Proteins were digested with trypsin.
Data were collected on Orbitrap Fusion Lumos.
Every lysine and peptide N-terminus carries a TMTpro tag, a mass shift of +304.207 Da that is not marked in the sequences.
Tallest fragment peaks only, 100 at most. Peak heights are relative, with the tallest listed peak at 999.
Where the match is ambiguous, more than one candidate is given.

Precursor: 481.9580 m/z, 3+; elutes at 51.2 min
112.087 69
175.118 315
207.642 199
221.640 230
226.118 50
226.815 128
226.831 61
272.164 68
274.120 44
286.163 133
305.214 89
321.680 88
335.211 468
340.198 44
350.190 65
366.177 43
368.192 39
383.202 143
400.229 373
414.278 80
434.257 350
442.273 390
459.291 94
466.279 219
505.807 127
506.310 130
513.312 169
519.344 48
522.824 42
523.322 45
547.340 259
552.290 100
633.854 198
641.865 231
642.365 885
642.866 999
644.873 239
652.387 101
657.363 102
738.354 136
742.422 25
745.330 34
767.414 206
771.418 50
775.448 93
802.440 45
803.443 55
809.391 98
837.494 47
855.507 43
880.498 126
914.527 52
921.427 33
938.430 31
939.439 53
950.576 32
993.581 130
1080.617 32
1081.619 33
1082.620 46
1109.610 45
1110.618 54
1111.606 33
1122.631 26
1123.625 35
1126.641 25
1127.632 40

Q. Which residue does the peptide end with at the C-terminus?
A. That is arginine (R).

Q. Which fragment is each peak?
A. y1 +R at 175.118; y3 +PQ at 400.229; y4 +I at 513.312; y5^2 +R at 335.211; y8^2 +IID at 505.807; b1 +E at 434.257; b2 +I at 547.340; b4 +ID at 775.448; b5^2 +R at 466.279; b6^2 +I at 522.824; y3-NH3 at 383.202; y5-NH3 at 652.387; y6-NH3 at 767.414; y7-NH3 at 880.498; y8-NH3 at 993.581; b5-NH3 at 914.527; a2 at 519.344; Imm-R-NH3 at 112.087; whole tag at 305.214; y8^2 13C at 506.310; b6^2 13C at 523.322

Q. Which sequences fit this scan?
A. EIIDRIPQR
Posterior probability: 0.99

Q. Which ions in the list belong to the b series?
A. b1, b2, b4, b5 and b6.

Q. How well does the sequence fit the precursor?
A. Error -0.6 ppm vs. calculated m/z 481.9583.

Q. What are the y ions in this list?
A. y1, y3, y4, y5 and y8.

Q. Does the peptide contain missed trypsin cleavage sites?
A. Missed sites: 1, after R5.